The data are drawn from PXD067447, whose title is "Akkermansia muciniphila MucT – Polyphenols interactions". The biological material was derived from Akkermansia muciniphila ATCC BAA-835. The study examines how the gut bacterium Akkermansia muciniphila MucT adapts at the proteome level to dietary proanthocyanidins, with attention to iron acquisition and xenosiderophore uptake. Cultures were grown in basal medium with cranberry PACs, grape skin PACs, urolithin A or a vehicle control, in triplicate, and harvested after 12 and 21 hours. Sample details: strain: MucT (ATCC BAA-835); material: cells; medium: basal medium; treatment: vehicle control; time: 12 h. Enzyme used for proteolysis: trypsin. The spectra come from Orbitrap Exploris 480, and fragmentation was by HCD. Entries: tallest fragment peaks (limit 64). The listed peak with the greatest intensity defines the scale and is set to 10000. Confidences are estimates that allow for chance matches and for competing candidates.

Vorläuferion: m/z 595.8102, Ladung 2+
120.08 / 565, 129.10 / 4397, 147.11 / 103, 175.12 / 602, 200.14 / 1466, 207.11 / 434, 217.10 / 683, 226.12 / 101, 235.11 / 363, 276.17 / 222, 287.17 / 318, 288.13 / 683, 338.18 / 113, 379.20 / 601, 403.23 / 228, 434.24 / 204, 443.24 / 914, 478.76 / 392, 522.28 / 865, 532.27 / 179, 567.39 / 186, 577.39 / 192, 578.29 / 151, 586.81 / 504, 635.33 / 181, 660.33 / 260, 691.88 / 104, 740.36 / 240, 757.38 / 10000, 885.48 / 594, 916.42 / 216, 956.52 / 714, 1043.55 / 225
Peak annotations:
  175.12 y1
  403.23 y3
  532.27 y4
  660.33 y5
  757.38 y6
  379.20 y6^2
  885.48 y7
  443.24 y7^2
  956.52 y8
  478.76 y8^2
  1043.55 y9
  522.28 y9^2
  235.11 b2
  434.24 b4
  740.36 y6-NH3
  217.10 b2-H2O
  288.13 b3-H2O
  207.11 a2
  586.81 precursor-H2O^2
  200.14 int. AK
  226.12 int. PQ
  287.17 int. SAK
  120.08 F immonium
Ranked matches: {"FSAKPQEVER": 0.99}
Precursor mass error: -2.8 ppm | Share of listed intensity explained: 78% | Bond coverage: 8 of 9 | Observed mass: 1189.606 Da | Order taken from the database: V8-E9